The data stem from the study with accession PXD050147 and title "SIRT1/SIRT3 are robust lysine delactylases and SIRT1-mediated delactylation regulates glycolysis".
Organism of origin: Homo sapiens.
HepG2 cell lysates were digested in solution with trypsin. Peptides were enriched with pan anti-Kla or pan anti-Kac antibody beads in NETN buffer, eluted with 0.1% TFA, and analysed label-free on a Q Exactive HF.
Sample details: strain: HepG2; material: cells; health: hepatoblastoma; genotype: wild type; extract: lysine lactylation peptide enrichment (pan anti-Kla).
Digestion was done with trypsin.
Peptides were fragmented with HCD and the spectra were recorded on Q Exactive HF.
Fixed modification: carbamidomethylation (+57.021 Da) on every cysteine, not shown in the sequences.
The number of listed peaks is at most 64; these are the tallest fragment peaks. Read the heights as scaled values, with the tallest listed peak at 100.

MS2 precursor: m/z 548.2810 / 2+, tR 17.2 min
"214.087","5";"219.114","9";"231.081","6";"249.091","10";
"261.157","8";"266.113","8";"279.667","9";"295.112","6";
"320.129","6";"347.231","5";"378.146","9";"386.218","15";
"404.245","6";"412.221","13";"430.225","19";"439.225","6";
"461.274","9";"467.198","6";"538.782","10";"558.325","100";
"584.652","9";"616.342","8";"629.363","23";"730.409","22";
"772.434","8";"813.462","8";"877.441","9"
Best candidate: AFM(+15.99)TAPGGK(+72.02)K
Match confidence: 85%
Chemical formula: C48H78N12O15S; Calculated mass: 1094.5430 Da; Mass error: +4.0 ppm; Matched intensity: 75%; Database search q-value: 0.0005; Source protein: Ras-responsive element-binding protein 1 (RREB1, Q92766); Protein positions: 625-634; Order not shown by the fragments: A1-F2, K9-K10
Fragment matches: {"219.114": "b2", "231.081": "int(M(+15.99)T-H2O)", "249.091": "int(M(+15.99)T)", "279.667": "y5^2+", "295.112": "int(FM(+15.99))", "320.129": "int(M(+15.99)TA)", "347.231": "y2", "404.245": "y3", "412.221": "int(PGGK(+72.02))", "430.225": "y8-H2O^2+", "439.225": "y8^2+", "461.274": "y4", "467.198": "b4", "558.325": "y5", "629.363": "y6", "730.409": "y7", "877.441": "y8"}